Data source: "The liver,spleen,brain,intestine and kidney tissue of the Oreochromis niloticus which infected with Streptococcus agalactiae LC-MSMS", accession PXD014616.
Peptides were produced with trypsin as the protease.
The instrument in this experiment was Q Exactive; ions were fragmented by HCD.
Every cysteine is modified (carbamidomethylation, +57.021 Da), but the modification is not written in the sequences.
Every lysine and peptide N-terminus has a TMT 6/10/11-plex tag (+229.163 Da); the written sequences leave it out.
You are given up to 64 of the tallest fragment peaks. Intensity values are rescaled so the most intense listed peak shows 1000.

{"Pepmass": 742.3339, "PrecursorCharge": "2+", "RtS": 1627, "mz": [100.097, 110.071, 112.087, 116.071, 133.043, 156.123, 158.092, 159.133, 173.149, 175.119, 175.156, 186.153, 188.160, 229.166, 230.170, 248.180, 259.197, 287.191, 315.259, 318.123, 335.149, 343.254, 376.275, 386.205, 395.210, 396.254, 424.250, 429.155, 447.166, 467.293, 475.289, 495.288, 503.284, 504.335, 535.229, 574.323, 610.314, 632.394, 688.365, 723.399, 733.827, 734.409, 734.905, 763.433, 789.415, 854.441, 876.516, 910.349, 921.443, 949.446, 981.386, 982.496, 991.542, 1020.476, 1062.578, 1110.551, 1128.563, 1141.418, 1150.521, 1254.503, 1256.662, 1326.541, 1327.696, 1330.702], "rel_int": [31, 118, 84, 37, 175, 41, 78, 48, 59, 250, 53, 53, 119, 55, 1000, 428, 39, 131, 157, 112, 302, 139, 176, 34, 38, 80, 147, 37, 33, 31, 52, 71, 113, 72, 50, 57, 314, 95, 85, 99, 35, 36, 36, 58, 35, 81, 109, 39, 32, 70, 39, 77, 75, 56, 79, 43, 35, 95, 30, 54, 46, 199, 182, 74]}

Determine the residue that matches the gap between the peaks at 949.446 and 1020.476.
For a gap of 71.030, the match is alanine (A), with residue mass 71.037.

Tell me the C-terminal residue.
R, that is, arginine.

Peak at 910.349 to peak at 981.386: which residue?
Between the peaks lies a gap of 71.037, matching alanine (A), for which the residue mass is 71.037.

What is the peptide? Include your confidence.
LCANTCAECR
Chance of being right: 0.99

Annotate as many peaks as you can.
230.170 (tag ion), 335.149 (y2), 175.119 (y1), 133.043 (immonium C(cam)), 315.259 (a1), 343.254 (b1), 503.284 (b2), 318.123 (y2-NH3), 1141.418 (y9), 688.365 (b4), 112.087 (immonium R-NH3), 158.092 (y1-NH3), 949.446 (b6), 574.323 (b3), 1020.476 (b7), 475.289 (a2), 535.229 (y4), 910.349 (y7), 981.386 (y8), 789.415 (b5), 733.827 (parent-NH3++), 447.166 (y3-NH3), 921.443 (a6)

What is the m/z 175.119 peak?
The peak at m/z 175.119 belongs to y1, i.e. the last residue (R), charge 1+.